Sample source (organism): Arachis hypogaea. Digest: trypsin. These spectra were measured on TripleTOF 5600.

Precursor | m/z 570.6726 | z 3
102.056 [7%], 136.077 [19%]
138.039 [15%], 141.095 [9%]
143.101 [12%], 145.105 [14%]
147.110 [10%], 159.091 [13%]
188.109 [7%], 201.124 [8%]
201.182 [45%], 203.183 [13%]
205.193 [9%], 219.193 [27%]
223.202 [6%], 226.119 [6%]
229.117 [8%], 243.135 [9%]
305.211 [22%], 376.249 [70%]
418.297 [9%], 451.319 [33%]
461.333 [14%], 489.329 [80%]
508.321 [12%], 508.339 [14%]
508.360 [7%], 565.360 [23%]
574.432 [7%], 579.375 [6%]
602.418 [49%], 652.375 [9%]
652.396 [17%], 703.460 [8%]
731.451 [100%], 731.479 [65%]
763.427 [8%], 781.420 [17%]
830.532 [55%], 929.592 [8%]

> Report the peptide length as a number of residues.
The peptide is 11 residues long.

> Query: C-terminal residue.
It is lysine (K).

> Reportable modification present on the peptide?
Yes. On the peptide: an iTRAQ 8-plex tag on the N-terminus and an iTRAQ 8-plex tag on K11.

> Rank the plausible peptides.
{"(itraq8)-ALLEVVESGGK(itraq8)": "very strong"}

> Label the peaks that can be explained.
  451.32 y1
  508.34 y2
  565.36 y3
  652.40 y4
  781.42 y5
  376.25 b1
  489.33 b2
  602.42 b3
  731.45 b4
  830.53 b5
  929.59 b6
  763.43 y5-H2O
  461.33 a2
  574.43 a3
  703.46 a4
  201.12 EV-CO internal
  229.12 EV internal
  243.14 LE internal
  102.06 Imm-E
  305.21 whole tag

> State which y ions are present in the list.
y1, y2, y3, y4 and y5.

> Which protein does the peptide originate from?
Proteasome subunit alpha type (Ahy_A01g003955, A0A445EUM0), residues 193 to 203.